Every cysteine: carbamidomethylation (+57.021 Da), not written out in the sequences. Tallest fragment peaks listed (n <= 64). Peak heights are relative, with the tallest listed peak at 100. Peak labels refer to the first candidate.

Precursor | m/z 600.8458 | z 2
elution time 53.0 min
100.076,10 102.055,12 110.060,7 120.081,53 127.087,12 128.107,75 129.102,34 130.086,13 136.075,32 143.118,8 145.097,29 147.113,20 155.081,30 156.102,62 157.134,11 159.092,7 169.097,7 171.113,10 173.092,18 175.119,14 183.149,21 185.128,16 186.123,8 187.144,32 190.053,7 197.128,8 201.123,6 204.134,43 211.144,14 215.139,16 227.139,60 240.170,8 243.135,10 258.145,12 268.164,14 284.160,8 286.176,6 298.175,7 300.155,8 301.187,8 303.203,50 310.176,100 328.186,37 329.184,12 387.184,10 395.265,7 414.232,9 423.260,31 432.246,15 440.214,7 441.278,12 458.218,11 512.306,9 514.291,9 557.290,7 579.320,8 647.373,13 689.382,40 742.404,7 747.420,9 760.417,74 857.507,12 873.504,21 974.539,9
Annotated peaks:
102.055: Imm-E
128.107: a1
129.102: y1-H2O
130.086: y1-NH3
143.118: GL-CO internal
145.097: AT-CO internal
147.113: y1
155.081: AT-H2O internal
156.102: b1
157.134: LA-CO internal
171.113: GL internal
173.092: AT internal
185.128: LA internal
186.123: y2-H2O
187.144: TL-CO internal
197.128: TL-H2O internal
204.134: y2
215.139: TL internal
227.139: b2
243.135: LE internal
258.145: SGL internal
286.176: y3-NH3
300.155: GLE internal
303.203: y3
310.176: b3-H2O
328.186: b3
329.184: LASG internal
387.184: SGLE internal
414.232: y4-H2O
423.260: b4-H2O
432.246: y4
512.306: b5
514.291: y11-H2O++
689.382: y7
742.404: y8-H2O
760.417: y8
873.504: y9
Proposed peptide: (+42.01)-IATLASGLEVGK
Confidence in the match: 99%
Chemical formula: C53H93N13O18; Explained intensity: 75%; Backbone bonds with an ion: 9 of 11; Measured neutral mass: 1199.677 Da; Stretches of unproven order: S6-L8

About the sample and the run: Organism: Homo sapiens. Experimental condition: run type: fraction series; material: post-mortem brain tissue; clinical group: dementia; fraction: ERLIC fraction 06. Enzyme used for proteolysis: trypsin. The peptide ions were fragmented by HCD.